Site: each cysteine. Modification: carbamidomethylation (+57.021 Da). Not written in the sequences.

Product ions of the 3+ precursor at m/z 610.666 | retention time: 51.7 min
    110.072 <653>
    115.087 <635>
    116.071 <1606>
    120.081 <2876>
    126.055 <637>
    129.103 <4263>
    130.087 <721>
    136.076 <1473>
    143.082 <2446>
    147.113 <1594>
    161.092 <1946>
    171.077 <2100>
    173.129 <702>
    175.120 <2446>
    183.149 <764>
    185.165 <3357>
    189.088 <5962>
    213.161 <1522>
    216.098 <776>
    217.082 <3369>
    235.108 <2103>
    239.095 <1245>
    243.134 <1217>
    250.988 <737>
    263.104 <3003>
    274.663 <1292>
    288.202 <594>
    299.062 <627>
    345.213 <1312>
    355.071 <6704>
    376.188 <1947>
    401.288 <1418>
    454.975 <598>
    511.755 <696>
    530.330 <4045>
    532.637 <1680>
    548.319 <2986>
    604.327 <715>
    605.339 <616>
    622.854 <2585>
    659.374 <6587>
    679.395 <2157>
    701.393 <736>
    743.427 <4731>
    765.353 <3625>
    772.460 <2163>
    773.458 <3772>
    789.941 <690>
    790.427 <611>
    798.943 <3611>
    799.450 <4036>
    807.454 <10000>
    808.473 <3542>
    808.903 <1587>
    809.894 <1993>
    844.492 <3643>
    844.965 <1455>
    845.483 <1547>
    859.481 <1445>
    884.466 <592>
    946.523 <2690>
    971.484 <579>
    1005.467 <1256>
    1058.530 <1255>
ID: SEQQIRAASSLEELLR (high)
Elemental formula: C76H132N24O28
Calculated mass: 1828.9643 Da
Intensity explained: 46%
Observed mass: 1828.976 Da
Residues whose order the peaks leave open: S1-E2, R6-A8
Annotated peaks: 175.120 (y1) | 288.202 (y2) | 401.288 (y3) | 530.330 (y4) | 659.374 (y5) | 772.460 (y6) | 859.481 (y7) | 946.523 (y8) | 622.854 (y11^2) | 679.395 (y12^2) | 743.427 (y13^2) | 807.454 (y14^2) | 217.082 (b2) | 884.466 (b8) | 971.484 (b9) | 1058.530 (b10) | 798.943 (y14-17^2) | 189.088 (a2) | 115.087 (internal-AA-28) | 143.082 (internal-AA) | 243.134 (internal-LE) | 799.450 (y14-17^2 13C)

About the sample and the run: Sample organism: Homo sapiens. Proteins were digested with trypsin. For these spectra the fragmentation method was HCD.